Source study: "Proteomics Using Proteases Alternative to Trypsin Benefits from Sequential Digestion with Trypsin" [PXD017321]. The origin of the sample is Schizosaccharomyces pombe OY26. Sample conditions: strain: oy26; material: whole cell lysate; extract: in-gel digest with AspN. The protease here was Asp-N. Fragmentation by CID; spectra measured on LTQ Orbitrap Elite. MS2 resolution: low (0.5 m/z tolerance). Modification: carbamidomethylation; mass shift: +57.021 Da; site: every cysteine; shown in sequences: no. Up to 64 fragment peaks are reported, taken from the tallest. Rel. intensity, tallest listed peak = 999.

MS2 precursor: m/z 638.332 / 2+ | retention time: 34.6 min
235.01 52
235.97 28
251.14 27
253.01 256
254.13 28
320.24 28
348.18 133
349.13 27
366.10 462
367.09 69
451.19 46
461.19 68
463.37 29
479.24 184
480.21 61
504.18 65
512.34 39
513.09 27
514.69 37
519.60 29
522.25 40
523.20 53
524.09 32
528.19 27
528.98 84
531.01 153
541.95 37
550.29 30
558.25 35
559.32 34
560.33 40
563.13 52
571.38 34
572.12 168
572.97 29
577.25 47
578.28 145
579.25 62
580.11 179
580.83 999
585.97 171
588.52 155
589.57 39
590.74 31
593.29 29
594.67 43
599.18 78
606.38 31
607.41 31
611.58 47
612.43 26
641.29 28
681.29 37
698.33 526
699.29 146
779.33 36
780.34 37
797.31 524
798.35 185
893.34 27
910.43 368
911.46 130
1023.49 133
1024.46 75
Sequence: DHLIVGHRGANS
Probability: 0.99
PTMs: none; Explained intensity: 73%; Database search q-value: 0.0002; Source protein: Aconitase-ribosomal protein bL21m fusion protein (aco2, Q9P7D4); Location: 133-144; Organism: Schizosaccharomyces pombe; Measured neutral mass: 1274.649 Da; Residues whose order the peaks leave open: R8-A10
Fragment matches: b2-H2O = 235.01, b2 = 253.01, y4 or b3-H2O = 348.18, b3 = 366.10, b3 13C = 367.09, a4 = 451.19, b4-H2O = 461.19, b4 = 479.24, b4 13C = 480.21, y5 = 504.18, b10++ = 528.98, a5 = 550.29, b5-H2O = 560.33, b5 = 578.28, b5 13C = 579.25, y11++ = 580.83, b11++ = 585.97, y6 = 641.29, y7-NH3 = 681.29, y7 = 698.33, y7 13C = 699.29, y8-H2O = 779.33, y8-NH3 = 780.34, y8 = 797.31, y8 13C = 798.35, y9 = 910.43, y10 = 1023.49, y10 13C = 1024.46